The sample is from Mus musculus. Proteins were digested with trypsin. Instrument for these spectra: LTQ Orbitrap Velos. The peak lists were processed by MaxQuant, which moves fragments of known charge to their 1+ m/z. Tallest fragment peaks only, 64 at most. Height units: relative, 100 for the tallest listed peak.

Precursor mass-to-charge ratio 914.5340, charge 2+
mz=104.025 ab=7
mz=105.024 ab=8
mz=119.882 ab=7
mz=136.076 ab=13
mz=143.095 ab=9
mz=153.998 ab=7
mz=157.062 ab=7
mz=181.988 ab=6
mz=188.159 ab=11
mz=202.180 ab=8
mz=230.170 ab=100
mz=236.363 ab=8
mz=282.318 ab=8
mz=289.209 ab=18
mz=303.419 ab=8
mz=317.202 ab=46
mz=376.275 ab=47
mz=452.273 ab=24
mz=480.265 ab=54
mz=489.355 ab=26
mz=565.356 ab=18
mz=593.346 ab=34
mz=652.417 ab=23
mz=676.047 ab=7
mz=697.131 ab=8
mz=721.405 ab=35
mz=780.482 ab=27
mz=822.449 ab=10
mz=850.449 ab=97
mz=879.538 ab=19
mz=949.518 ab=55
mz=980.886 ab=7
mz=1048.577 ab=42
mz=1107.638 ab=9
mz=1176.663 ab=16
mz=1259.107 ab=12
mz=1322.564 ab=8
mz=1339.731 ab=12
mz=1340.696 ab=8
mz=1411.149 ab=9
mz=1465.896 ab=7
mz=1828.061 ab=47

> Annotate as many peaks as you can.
{"376.275": "y1 +K(+229.16)", "489.355": "y2 +I", "652.417": "y3 +Y", "780.482": "y4 +Q", "879.538": "y5 +V", "317.202": "b1 +(+229.16)-S", "480.265": "b2 +Y", "593.346": "b3 +I", "721.405": "b4 +Q", "850.449": "b5 +E", "949.518": "b6 +V", "1048.577": "b7 +V", "1176.663": "b8 +Q", "1339.731": "b9 +Y", "289.209": "a1", "452.273": "a2", "565.356": "a3", "822.449": "a5", "1828.061": "precursor", "136.076": "immonium Y", "230.170": "whole tag"}

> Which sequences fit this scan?
(+229.16)-SYIQEVVQYIK(+229.16)
Est. probability: 0.99

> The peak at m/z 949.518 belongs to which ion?
m/z 949.518 corresponds to b6, i.e. the first 6 residues (SYIQEV), charge 1+.